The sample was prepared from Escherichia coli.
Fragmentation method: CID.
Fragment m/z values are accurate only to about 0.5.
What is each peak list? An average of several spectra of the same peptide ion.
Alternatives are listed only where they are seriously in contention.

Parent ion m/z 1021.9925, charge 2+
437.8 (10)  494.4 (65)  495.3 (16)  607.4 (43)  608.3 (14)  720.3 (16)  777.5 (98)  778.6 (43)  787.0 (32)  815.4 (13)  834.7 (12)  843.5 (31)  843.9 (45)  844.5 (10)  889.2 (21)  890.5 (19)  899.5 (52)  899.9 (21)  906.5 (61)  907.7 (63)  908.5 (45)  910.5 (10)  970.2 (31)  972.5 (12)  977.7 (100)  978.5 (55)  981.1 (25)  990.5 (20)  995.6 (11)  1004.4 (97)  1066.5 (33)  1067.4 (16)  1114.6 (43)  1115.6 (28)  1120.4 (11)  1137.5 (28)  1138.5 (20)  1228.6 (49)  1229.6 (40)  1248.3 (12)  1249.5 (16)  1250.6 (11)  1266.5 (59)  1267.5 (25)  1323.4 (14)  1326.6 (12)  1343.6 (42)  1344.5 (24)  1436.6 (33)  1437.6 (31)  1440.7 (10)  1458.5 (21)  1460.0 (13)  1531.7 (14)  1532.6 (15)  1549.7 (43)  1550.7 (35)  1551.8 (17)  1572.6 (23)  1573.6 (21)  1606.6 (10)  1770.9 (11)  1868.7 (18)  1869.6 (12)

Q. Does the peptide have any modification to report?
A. None.

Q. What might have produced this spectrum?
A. VEEINDDNHAEGLIGYVR (very strong)

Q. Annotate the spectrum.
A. 494.4 -> y4, 607.4 -> y5, 720.3 -> y6, 777.5 -> y7, 906.5 -> y8, 977.7 -> y9, 1114.6 -> y10, 1228.6 -> y11, 1343.6 -> y12, 1572.6 -> y14, 787.0 -> y14^2, 843.9 -> y15^2, 972.5 -> y17^2, 815.4 -> b7, 1066.5 -> b9, 1137.5 -> b10, 1266.5 -> b11, 1323.4 -> b12, 1436.6 -> b13, 1549.7 -> b14, 1606.6 -> b15, 1326.6 -> y12-17, 1440.7 -> y13-18, 1120.4 -> b10-17, 1249.5 -> b11-17, 1531.7 -> b14-18, 1532.6 -> b14-17, 495.3 -> y4 isotope, 608.3 -> y5 isotope, 778.6 -> y7 isotope, 1067.4 -> b9 isotope, 1115.6 -> y10 isotope, 1138.5 -> b10 isotope, 1229.6 -> y11 isotope, 1250.6 -> b11-17 isotope, 1267.5 -> b11 isotope, 1344.5 -> y12 isotope, 1437.6 -> b13 isotope, 1550.7 -> b14 isotope, 1573.6 -> y14 isotope